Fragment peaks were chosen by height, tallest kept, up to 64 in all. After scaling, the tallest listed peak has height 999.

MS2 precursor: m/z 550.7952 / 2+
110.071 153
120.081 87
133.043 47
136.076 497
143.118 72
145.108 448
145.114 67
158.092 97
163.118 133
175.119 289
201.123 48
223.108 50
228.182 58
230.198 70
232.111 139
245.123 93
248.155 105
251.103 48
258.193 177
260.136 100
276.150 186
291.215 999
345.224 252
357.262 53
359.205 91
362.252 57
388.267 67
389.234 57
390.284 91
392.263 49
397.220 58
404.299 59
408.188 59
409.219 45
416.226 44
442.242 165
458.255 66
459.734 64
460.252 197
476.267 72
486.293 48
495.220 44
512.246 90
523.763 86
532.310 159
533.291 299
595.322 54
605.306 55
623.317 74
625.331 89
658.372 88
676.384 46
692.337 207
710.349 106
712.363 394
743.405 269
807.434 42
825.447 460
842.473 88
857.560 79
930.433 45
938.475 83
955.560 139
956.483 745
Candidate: (+144.10)-MISLSYSR
P(correct): 99%
Modifications: an iTRAQ 4-plex tag on the N-terminus | Source protein: 26S proteasome non-ATPase regulatory subunit 3 (Psmd3, P14685) | Residues: 405-412 | Protein's organism: Mus musculus
Annotated peaks: 136.076 [Imm-Y], 145.108 [whole tag], 158.092 [y1-NH3+], 175.119 [y1+], 245.123 [y2-NH3+], 248.155 [a1+], 276.150 [b1+], 389.234 [b2+], 408.188 [y3-NH3+], 458.255 [b3-H2O+], 476.267 [b3+], 495.220 [y4-NH3+], 512.246 [y4+], 625.331 [y5+], 658.372 [b5-H2O+], 676.384 [b5+], 712.363 [y6+], 807.434 [y7-H2O+], 825.447 [y7+]

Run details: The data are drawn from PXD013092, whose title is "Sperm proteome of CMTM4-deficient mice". Sample species: Mus musculus. Sample details: material: sperm; itraq mix: Cmtm4 knockout and wild type. Peptides were generated by digestion with trypsin. The mass spectrometer was Q Exactive.